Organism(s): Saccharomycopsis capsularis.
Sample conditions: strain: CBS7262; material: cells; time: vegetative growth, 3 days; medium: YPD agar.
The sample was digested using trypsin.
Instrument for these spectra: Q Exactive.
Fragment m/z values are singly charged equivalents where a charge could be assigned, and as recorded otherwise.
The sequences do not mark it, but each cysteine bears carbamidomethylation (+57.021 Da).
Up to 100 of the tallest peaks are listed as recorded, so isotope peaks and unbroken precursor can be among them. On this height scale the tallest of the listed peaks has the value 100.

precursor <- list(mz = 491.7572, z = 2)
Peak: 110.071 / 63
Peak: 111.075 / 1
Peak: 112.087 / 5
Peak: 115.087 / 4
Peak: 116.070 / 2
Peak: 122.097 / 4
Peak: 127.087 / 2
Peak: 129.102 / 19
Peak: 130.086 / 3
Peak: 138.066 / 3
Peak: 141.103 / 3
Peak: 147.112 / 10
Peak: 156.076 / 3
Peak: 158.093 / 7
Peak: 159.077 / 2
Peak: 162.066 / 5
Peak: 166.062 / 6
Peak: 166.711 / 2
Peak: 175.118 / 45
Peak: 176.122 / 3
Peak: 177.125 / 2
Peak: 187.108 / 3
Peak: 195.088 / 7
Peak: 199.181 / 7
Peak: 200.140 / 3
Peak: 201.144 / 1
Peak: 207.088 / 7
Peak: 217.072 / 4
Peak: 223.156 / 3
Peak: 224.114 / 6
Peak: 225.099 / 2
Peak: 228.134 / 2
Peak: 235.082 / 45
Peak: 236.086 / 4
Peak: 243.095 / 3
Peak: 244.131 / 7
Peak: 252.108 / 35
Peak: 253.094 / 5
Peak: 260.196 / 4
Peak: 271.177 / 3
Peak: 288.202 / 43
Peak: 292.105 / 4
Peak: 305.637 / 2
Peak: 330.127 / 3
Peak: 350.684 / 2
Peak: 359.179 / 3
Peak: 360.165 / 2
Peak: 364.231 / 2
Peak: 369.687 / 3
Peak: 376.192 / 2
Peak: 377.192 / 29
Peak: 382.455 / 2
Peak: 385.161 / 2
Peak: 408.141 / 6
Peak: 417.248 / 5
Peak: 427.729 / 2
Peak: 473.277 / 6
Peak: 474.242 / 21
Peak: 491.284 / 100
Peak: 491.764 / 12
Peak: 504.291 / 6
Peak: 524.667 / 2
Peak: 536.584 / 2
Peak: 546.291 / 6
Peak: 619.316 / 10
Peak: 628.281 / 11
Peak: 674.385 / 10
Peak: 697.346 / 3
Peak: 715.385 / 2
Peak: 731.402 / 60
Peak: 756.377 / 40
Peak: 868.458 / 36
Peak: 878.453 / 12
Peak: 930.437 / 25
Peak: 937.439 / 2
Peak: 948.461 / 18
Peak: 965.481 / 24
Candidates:
* NHGKEEIR, probability 99%
Modifications: none
Formula: C40H67N15O14
Monoisotopic mass: 981.4992 Da
Precursor error: +0.7 ppm
Explained intensity: 45%
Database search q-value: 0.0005
Source protein: Ribonucleoside-diphosphate reductase (DASC09_063930, A0AAV5QWH6)
Residues: 317-324
Observed mass: 981.500 Da
Order taken from the database: none
Ion assignments: y1 +R (175.118) | y2 +I (288.202) | y3 +E (417.248) | y4 +E (546.291) | y5 +K (674.385) | y6 +G (731.402) | y7 +H (868.458) | b2 +NH (252.108) | y1-NH3 (158.093) | y2-NH3 (271.177) | b2-NH3 (235.082) | b3-NH3 (292.105) | a2 (224.114) | internal-HG (195.088) | immonium H (110.071) | immonium R-NH3 (112.087) | immonium H 13C (111.075) | y1 13C (176.122) | b2-NH3 13C (236.086)